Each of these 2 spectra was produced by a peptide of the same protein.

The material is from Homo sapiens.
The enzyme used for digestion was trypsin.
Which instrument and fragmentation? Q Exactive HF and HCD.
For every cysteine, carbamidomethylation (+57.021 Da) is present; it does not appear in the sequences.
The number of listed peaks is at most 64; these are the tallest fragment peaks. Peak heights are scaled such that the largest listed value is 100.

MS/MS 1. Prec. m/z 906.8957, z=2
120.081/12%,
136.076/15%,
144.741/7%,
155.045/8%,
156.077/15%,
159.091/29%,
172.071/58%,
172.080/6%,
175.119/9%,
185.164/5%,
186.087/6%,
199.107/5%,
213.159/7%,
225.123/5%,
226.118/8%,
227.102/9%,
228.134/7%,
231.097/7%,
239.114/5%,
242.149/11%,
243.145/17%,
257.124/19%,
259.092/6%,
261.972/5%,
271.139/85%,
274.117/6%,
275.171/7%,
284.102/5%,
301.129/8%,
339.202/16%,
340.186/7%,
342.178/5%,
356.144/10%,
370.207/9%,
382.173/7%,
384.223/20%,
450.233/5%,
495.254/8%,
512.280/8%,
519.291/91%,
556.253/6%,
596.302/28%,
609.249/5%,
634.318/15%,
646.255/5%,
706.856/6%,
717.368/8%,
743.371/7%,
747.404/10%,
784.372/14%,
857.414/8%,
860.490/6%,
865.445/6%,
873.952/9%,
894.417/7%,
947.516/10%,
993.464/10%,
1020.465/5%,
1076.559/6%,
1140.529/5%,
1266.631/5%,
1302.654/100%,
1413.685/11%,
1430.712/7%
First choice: EEWNNFSYFPEITH
Certainty: 0.99
Fragment ions:
- 159.091: Imm-W
- 596.302: y5
- 257.124: y2
- 136.076: Imm-Y
- 156.077: y1
- 120.081: Imm-F
- 993.464: y8
- 370.207: y3
- 743.371: y6
- 231.097: a2
- 259.092: b2
- 239.114: y2-H2O
- 1140.529: y9

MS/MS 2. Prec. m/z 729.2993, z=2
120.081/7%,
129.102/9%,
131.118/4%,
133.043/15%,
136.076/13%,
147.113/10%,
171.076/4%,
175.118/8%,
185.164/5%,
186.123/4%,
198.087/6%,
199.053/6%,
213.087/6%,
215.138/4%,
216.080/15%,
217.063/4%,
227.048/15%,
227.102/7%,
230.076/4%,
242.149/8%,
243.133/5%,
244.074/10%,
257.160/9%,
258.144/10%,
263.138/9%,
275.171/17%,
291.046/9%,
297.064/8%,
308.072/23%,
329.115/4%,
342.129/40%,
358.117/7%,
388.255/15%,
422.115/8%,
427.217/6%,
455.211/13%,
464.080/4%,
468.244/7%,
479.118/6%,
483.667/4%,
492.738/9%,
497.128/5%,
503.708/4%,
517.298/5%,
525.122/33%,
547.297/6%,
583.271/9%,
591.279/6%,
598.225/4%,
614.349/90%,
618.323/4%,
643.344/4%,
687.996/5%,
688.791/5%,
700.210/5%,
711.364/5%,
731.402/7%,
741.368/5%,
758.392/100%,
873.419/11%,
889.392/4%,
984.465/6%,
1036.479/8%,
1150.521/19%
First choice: CM[+15.9949]NYDPNQRPF
Certainty: 0.99
Fragment ions:
- 758.392: y6
- 308.072: b2
- 1150.521: y9
- 133.043: a1
- 136.076: Imm-Y
- 873.419: y7
- 244.074: b2-CH4SO
- 263.138: y2
- 1036.479: y8
- 422.115: b3
- 358.117: b3-CH4SO
- 120.081: Imm-F
- 547.297: y4
- 700.210: b5
- 741.368: y6-NH3

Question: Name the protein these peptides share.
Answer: Tyrosine-protein kinase JAK1 (JAK1, P23458).

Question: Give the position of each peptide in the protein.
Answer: EEWNNFSYFPEITH (361-374), CMNYDPNQRPF (827-837).

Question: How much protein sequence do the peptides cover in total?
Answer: covered=25; length=1154 residues; coverage=2%